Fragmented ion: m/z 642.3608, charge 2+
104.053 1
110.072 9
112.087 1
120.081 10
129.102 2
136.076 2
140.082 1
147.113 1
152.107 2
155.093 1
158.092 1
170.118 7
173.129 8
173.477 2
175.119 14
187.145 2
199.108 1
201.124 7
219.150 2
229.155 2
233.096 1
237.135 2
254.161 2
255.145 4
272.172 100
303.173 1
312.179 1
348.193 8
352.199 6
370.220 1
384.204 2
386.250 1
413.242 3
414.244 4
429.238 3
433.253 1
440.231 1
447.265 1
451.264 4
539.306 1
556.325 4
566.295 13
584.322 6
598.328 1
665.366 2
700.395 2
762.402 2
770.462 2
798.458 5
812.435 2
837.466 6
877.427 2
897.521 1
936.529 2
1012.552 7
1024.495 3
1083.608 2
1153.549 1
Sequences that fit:
#1 SLFVHK[+86.0368]VDPR (0.90)
Mods: hydroxyisobutyrylation on K6
Calculated mass: 1282.7034 Da
Error: +2.9 ppm
Share of listed intensity explained: 80%
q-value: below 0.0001
Taxon: Mus musculus
Observed mass: 1282.707 Da
Order taken from the database: S1-L2
Peak annotations:
110.072 H immonium
112.087 R-17 immonium
120.081 F immonium
158.092 y1-17
173.129 a2
175.119 y1
201.124 b2
237.135 int(VH)
254.161 y2-18
255.145 y2-17
272.172 y2
348.193 b3
352.199 int(HK[+86.0368])
384.204 int(FVH)
429.238 int(K[+86.0368]VD)
447.265 b4
556.325 a5
566.295 int(HK[+86.0368]VD)
584.322 b5
700.395 y5
770.462 a6
798.458 b6
837.466 y6
897.521 b7
936.529 y7
1012.552 b8
1083.608 y8

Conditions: The specimen is from Mus musculus. Protein digestion was performed with trypsin. MS2 spectra: HCD, acquired on Q Exactive Plus.